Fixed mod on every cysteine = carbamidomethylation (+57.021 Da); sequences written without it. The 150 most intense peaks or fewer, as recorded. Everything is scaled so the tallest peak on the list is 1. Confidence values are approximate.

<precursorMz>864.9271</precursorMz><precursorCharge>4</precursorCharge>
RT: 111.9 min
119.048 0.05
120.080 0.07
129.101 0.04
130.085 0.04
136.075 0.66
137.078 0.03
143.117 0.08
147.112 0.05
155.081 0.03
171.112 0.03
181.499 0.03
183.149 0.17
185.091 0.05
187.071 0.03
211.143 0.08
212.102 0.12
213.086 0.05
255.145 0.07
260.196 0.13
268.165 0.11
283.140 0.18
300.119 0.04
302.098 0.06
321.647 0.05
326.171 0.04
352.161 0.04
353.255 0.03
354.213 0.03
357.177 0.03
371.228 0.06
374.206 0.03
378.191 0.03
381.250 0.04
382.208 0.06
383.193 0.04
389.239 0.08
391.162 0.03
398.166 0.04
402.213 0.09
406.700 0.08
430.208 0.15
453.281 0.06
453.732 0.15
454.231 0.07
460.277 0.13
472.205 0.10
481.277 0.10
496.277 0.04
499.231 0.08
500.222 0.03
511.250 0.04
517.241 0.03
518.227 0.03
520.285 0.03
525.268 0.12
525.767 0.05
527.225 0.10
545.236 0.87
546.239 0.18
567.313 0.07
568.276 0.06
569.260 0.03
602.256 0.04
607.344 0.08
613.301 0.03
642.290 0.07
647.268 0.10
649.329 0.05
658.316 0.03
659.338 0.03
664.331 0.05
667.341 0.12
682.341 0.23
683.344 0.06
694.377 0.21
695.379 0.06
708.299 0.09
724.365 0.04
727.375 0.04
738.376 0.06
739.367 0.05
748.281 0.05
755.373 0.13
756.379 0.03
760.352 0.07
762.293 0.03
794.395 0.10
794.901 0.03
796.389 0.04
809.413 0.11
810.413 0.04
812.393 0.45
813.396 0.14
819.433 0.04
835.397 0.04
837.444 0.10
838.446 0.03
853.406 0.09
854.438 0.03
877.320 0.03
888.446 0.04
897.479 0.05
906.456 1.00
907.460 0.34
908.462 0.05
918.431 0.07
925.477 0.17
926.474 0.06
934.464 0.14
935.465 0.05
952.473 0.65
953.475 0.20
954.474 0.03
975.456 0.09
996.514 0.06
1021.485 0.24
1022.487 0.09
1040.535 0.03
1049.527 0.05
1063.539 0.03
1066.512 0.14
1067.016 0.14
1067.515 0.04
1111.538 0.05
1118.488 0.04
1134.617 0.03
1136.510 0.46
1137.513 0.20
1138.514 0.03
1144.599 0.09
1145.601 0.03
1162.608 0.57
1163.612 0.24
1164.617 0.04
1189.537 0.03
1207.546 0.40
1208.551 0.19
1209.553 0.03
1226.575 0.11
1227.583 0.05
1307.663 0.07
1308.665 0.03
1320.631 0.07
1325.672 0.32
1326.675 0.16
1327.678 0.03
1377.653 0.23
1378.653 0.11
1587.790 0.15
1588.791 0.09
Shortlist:
  VGGGPLGEGLDPLYPGGAFDPLGLADDPDSFAELK, 99%
Calculated monoisotopic mass: 3455.6773 Da
Explained intensity: 75%
Bonds covered: 21 of 34
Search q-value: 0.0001
Precursor neutral mass: 3455.679 Da
Annotated peaks:
120.080  immonium F
129.101  a2
130.085  y1-NH3
136.075  immonium Y
137.078  immonium Y iso1
143.117  LG-CO internal
147.112  y1
155.081  GP internal
171.112  LG internal
183.149  PL-CO internal
185.091  DP-CO internal
187.071  GE internal
211.143  PL internal
212.102  GGP internal
213.086  DP internal
260.196  y2
268.165  GPL internal
283.140  PGGA internal
300.119  PDS internal
302.098  ADD internal
326.171  LDP internal
357.177  LGEG internal
371.228  y3-H2O
374.206  PLY internal
381.250  PLGL internal
383.193  GLDP internal
389.239  y3
391.162  GAFD internal
430.208  PGGAF internal
453.281  a6
453.732  y8++
454.231  PLGEG internal
460.277  y4
481.277  b6
511.250  y9++
518.227  PDSFA internal
520.285  b7-H2O
545.236  PGGAFD internal
546.239  PGGAFD internal iso1
567.313  PLGEGL internal
607.344  y5
647.268  PDSFAE internal
649.329  b8-H2O
667.341  b8
694.377  y6
695.379  y6 iso1
724.365  b9
794.395  y15++
794.901  y15++ iso1
819.433  b10-H2O
837.444  b10
838.446  b10 iso1
888.446  y8-H2O
906.456  y8
907.460  y8 iso1
908.462  y8 iso2
934.464  b11-H2O
935.465  b11-H2O iso1
952.473  b11
953.475  b11 iso1
954.474  b11 iso2
1021.485  y9
1022.487  y9 iso1
1049.527  b12
1066.512  y21++
1067.016  y21++ iso1
1067.515  y21++ iso2
1134.617  a13
1136.510  y10
1137.513  y10 iso1
1138.514  y10 iso2
1144.599  b13-H2O
1145.601  b13-H2O iso1
1162.608  b13
1163.612  b13 iso1
1164.617  b13 iso2
1189.537  y11-H2O
1207.546  y11
1208.551  y11 iso1
1209.553  y11 iso2
1307.663  b14-H2O
1308.665  b14-H2O iso1
1320.631  y12
1325.672  b14
1326.675  b14 iso1
1327.678  b14 iso2
1377.653  y13
1378.653  y13 iso1
1587.790  y15
1588.791  y15 iso1

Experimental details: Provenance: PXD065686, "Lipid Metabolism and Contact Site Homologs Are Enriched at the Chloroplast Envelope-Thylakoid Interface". The sample was obtained from Lathyrus oleraceus. Experimental condition: material: chloroplast membrane fraction; extract: sucrose gradient membrane fraction, in-gel tryptic digest. Digested with trypsin. What were the spectra measured on? Orbitrap Eclipse.